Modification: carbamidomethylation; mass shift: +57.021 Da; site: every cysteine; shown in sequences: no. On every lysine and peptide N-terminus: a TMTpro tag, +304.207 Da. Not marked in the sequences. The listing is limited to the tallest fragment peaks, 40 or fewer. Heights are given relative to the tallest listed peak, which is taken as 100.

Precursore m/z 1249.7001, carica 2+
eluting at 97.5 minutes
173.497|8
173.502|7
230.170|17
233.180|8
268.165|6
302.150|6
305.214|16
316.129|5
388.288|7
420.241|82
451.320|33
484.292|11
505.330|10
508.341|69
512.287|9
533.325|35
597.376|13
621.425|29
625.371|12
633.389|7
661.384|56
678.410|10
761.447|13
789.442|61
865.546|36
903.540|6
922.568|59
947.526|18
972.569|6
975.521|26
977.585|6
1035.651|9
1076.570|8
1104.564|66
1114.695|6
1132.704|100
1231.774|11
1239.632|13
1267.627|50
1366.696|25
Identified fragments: 1132.704 is y8 | 420.241 is b1 | 508.341 is y2 | 1104.564 is b6 | 789.442 is b4 | 922.568 is y6 | 661.384 is b3 | 1267.627 is b7 | 865.546 is y5 | 533.325 is b2 | 451.320 is y1 | 621.425 is y3 | 975.521 is b5 | 1366.696 is b8 | 947.526 is a5 | 305.214 is intact tag | 761.447 is a4 | 1239.632 is a7 | 625.371 is int(PLGPFL) | 1231.774 is y9 | 505.330 is a2 | 1035.651 is y7 | 512.287 is int(PLGPF) | 1076.570 is a6 | 633.389 is a3 | 302.150 is int(GPF) | 268.165 is int(PLG) | 316.129 is int(WE)
Peptide: DIQQWEYVPLGPFLGK - very strong, 99%
Precursor mass error: -0.4 ppm; Explained intensity: 89%; Backbone bonds with an ion: 14 of 15; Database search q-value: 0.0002; Protein match: Fumarylacetoacetase (Fah, P25093); Taxon: Rattus norvegicus; Neutral mass: 2497.386 Da; Order not fixed by the main ion series: P12-F13

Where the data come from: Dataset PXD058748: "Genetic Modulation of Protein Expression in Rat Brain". Sample: Rattus norvegicus. Conditions of this sample: material: whole brain. The sample was digested using trypsin. Spectra were acquired by HCD fragmentation; the instrument was Orbitrap Fusion.